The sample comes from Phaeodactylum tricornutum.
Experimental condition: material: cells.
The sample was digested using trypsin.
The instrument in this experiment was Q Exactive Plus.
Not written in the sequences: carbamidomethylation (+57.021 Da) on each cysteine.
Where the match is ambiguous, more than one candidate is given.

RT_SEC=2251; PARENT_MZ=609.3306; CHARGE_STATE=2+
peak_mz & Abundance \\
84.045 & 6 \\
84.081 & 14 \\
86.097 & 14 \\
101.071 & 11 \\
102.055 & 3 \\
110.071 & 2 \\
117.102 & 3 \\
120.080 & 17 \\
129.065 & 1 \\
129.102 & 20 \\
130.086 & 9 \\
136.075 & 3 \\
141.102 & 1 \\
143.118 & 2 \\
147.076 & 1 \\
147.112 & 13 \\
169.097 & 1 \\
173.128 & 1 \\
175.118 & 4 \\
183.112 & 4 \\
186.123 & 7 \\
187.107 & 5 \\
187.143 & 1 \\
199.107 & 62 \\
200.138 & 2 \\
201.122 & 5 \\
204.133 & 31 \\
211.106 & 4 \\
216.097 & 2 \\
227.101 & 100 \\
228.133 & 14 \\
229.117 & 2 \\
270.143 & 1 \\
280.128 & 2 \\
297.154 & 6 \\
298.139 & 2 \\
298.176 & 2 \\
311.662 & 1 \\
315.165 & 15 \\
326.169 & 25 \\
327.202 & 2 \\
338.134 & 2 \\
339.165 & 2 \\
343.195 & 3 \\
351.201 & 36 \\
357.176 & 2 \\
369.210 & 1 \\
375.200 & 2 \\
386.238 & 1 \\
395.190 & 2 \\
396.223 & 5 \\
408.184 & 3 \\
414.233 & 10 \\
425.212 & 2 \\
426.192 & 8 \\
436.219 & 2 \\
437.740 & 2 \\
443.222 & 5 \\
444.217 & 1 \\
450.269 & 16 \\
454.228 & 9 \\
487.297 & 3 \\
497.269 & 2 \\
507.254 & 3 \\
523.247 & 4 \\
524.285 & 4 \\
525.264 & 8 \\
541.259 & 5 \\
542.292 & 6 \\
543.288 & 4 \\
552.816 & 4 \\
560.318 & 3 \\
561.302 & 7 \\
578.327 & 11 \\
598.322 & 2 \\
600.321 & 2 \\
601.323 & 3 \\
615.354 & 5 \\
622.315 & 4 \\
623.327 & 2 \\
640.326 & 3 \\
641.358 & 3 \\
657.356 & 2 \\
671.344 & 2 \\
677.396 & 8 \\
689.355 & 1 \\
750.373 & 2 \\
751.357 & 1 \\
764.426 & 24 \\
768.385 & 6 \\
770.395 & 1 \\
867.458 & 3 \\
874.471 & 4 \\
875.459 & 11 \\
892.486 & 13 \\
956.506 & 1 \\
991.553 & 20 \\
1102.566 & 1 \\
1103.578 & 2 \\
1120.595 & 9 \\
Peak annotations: {"147.112": "y1 +K", "204.133": "y2 +G", "351.201": "y3 +F", "450.269": "y4 +V", "578.327": "y5 +Q", "677.396": "y6 +V", "764.426": "y7 +S", "892.486": "y8 +Q", "991.553": "y9 +V", "1120.595": "y10 +E", "227.101": "b2 +PE", "326.169": "b3 +V", "454.228": "b4 +Q", "541.259": "b5 +S", "640.326": "b6 +V", "768.385": "b7 +Q", "867.458": "b8 +V", "129.102": "y1-18", "130.086": "y1-17", "186.123": "y2-18", "187.107": "y2-17", "561.302": "y5-17", "874.471": "y8-18", "875.459": "y8-17", "437.740": "y8-18(2+)", "1103.578": "y10-17", "436.219": "b4-18", "523.247": "b5-18", "622.315": "b6-18", "750.373": "b7-18", "751.357": "b7-17", "199.107": "a2", "298.176": "a3", "600.321": "precursor-18(2+)", "200.138": "int(VQ-28)", "201.122": "int(EV-28)", "211.106": "int(EV-18)", "216.097": "int(QS)", "228.133": "int(VQ)", "229.117": "int(EV)", "297.154": "int(VQS-18)", "315.165": "int(VQS)", "327.202": "int(VQV)", "339.165": "int(EVQ-18)", "357.176": "int(EVQ)", "375.200": "int(QVF)", "414.233": "int(VQSV)", "443.222": "int(QSVQ)", "84.045": "imm. E-18", "84.081": "imm. K-17", "101.071": "imm. Q", "102.055": "imm. E", "120.080": "imm. F"}
Candidate peptides:
* PEVQSVQVFGK 0.99
Chemical formula: C55H88N14O17 | Precursor error: +1.2 ppm | Explained intensity: 82% | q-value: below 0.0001 | From protein: 40S ribosomal protein S16 (PHATRDRAFT_17519, B7FPK3) | Protein positions: 2-12 | Stretches of unproven order: none